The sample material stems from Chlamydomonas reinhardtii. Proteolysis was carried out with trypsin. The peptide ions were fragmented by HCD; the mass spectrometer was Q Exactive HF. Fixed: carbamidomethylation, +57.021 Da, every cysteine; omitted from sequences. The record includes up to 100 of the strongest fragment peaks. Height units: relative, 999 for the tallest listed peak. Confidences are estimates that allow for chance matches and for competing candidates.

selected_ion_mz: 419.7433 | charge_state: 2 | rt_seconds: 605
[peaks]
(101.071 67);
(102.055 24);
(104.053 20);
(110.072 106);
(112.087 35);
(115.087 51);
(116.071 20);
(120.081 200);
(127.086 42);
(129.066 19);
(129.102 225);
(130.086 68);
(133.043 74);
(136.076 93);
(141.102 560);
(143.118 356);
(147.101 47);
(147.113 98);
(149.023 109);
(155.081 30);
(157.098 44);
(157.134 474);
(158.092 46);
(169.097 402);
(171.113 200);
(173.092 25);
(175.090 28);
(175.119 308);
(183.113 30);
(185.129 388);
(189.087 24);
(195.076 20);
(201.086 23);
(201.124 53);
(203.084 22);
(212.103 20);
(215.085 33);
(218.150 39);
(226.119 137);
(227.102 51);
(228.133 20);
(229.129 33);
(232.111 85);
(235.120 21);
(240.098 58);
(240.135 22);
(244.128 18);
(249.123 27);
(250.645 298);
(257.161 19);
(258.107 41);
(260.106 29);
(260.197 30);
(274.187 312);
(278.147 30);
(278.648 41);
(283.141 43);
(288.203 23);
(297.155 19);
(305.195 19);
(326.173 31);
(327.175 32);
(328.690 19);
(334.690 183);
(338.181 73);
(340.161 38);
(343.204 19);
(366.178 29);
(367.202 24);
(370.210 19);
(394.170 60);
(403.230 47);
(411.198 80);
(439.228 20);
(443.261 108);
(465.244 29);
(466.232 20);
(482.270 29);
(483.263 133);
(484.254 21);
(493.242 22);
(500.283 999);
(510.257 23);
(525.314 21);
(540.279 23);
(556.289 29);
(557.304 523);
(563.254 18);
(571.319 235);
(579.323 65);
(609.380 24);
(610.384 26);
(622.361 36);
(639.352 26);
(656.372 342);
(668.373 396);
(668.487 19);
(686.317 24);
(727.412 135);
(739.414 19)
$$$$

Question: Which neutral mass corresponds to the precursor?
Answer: 837.472 Da, obtained as 2 × (m/z − 1.00728).

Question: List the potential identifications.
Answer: VAPAPEVR [99%]

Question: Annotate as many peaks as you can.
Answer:
Imm-E: 102.055
Imm-R-NH3: 112.087
a2: 143.118
y1-NH3: 158.092
b2: 171.113
y1: 175.119
internal-APA: 240.135
y4 2+: 250.645
y2-NH3: 257.161
y2: 274.187
y6-NH3 2+: 326.173
y6 2+: 334.690
y7 2+: 370.210
y3: 403.230
y4-H2O: 482.270
y4: 500.283
y5: 571.319
y6: 668.373
y7: 739.414

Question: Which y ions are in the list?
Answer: y1, y2, y3, y4, y5, y6 and y7.

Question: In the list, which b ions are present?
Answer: b2.